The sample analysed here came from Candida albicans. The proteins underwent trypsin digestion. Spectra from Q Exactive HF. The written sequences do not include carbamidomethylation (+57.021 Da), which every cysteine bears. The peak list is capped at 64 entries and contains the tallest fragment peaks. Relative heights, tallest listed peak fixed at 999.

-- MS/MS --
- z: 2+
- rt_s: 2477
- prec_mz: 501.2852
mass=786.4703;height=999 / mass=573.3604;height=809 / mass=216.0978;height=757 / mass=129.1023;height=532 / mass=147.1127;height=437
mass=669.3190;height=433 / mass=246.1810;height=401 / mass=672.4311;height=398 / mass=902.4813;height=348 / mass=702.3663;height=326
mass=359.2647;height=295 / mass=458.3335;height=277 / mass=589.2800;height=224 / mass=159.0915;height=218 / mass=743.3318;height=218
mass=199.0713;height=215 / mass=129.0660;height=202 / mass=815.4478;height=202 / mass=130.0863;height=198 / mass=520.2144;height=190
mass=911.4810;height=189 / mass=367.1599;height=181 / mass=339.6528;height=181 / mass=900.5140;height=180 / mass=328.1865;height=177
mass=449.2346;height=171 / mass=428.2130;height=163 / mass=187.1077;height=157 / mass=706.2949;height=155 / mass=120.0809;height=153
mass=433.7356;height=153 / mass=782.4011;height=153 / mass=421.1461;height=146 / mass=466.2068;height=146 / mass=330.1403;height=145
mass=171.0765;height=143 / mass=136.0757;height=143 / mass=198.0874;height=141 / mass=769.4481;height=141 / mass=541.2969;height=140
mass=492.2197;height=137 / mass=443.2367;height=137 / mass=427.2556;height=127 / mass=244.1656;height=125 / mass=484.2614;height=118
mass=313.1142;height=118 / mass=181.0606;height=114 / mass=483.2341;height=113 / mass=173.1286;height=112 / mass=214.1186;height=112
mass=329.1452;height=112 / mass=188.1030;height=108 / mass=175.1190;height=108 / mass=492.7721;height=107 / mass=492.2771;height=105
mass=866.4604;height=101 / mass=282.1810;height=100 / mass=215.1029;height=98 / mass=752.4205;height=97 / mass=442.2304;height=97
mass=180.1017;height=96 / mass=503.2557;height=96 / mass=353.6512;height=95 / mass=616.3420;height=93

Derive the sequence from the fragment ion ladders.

The uncharged mass of the precursor at m/z 501.2852 (2+) is 1000.556 Da.

Stepping through the y ions from the C-terminus, beginning from water plus a proton (19.018):
y1 147.1127: +128.0949 = K
y2 246.1810: +99.0683 = V
y3 359.2647: +113.0837 = L/I
y4 458.3335: +99.0688 = V
y5 573.3604: +115.0269 = D
y6 672.4311: +99.0707 = V
y7 786.4703: +114.0392 = N
y8 900.5140: +114.0437 = N
From the final y ion to the whole peptide (MH+): 101.05 = T

b fragments, read from the N-terminus, starting with one proton (1.007):
b2 216.0978: +215.0905 = a gap consistent with N + T, or Q + S
b3 330.1403: +114.0425 = N

Answer: the peptide is TNNVDVLVK, with calculated mass 1000.555 Da. The ladders do not distinguish L from I.

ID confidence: 0.99
Interpreted peaks:
- 129.1023: y1-H2O
- 130.0863: y1-NH3
- 147.1127: y1
- 187.1077: int VD-CO
- 188.1030: a2
- 198.0874: b2-H2O
- 199.0713: b2-NH3
- 214.1186: int NV
- 215.1029: int VD
- 216.0978: b2
- 246.1810: y2
- 313.1142: b3-NH3
- 328.1865: int DVL
- 329.1452: int NVD
- 330.1403: b3
- 359.2647: y3
- 427.2556: int VDVL
- 428.2130: int NVDV
- 458.3335: y4
- 492.2771: precursor-H2O++
- 492.7721: precursor-NH3++
- 573.3604: y5
- 672.4311: y6
- 769.4481: y7-NH3
- 786.4703: y7
- 900.5140: y8